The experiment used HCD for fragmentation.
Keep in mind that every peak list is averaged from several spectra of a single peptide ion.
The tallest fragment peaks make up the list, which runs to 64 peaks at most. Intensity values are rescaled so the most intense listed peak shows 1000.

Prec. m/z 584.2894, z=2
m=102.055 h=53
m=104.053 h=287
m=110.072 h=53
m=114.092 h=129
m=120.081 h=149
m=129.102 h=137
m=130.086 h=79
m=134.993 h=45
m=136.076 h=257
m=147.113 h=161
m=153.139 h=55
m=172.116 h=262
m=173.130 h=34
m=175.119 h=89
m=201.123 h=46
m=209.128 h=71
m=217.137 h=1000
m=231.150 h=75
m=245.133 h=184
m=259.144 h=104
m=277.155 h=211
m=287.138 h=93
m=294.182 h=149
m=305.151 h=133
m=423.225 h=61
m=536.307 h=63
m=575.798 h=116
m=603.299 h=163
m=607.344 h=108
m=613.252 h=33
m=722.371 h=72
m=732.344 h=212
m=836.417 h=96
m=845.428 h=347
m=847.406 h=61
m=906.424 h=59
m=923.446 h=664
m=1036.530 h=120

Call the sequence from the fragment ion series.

In neutral form, the 2+ precursor at m/z 584.2894 has a mass of 1166.564 Da.

From the C-terminus, the y series, with water plus one proton (19.018) as its origin:
y1 147.113: +128.095 = K
y2 294.182: +147.069 = F
y3 423.225: +129.043 = E
y4 536.307: +113.082 = L/I
y5 607.344: +71.037 = A
y6 722.371: +115.027 = D
y7 836.417: +114.046 = N
y8 923.446: +87.029 = S
y9 1036.530: +113.084 = L/I
Remainder from the last y ion to MH+: 131.04 = M

The matching peptide is MLSNDALEFK; 1166.564 Da is its calculated mass. Caveat: nothing in these steps tells L from I.

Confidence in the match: confident
Peak labels: 102.055 imm(E), 104.053 imm(M), 120.081 imm(F), 129.102 y1-H2O, 130.086 y1-NH3, 147.113 y1, 173.130 internal LS-CO, 201.123 internal LS, 217.137 a2, 245.133 b2, 277.155 y2-NH3, 294.182 y2, 423.225 y3, 536.307 y4, 607.344 y5, 722.371 y6, 836.417 y7, 906.424 y8-NH3, 923.446 y8, 1036.530 y9